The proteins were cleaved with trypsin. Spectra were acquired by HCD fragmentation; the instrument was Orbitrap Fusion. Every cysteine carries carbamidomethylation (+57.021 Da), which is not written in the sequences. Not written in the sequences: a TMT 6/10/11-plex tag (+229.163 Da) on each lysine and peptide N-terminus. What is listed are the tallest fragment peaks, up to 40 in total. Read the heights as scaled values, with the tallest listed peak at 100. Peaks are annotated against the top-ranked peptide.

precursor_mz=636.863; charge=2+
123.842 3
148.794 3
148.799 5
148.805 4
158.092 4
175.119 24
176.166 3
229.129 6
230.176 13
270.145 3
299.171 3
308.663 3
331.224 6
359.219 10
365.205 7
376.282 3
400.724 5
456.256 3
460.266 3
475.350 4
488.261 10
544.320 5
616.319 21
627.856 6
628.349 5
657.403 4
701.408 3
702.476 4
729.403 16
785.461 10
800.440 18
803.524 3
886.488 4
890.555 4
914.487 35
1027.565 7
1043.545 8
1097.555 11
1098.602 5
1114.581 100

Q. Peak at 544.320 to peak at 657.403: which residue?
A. Measured gap 113.083 versus residue mass 113.084: a match to leucine or isoleucine (L/I).

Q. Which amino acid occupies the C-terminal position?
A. Arginine [R].

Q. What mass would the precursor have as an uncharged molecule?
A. 1271.711 Da, the result of (m/z minus 1.00728) times 2.

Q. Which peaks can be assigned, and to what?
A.
| m/z | ion |
|---|---|
| 175.12 | y(1) +R |
| 544.32 | y(5) |
| 657.40 | y(6) +L |
| 785.46 | y(7) +Q |
| 359.22 | b(1) +E |
| 488.26 | b(2) +E |
| 616.32 | b(3) +Q |
| 729.40 | b(4) +L |
| 800.44 | b(5) +A |
| 914.49 | b(6) +N |
| 1027.57 | b(7) +I |
| 1098.60 | b(8) +A |
| 158.09 | y(1)-NH3 |
| 229.13 | y(2)-NH3 |
| 456.26 | y(4)-NH3 |
| 331.22 | a(1) |
| 460.27 | a(2) |
| 701.41 | a(4) |
| 886.49 | a(6) |
| 627.86 | precursor-H2O++ |
| 628.35 | precursor-NH3++ |
| 299.17 | LAN internal |

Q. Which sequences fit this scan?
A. EEQLANIAR 0.99

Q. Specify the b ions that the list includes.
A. b1, b2, b3, b4, b5, b6, b7 and b8.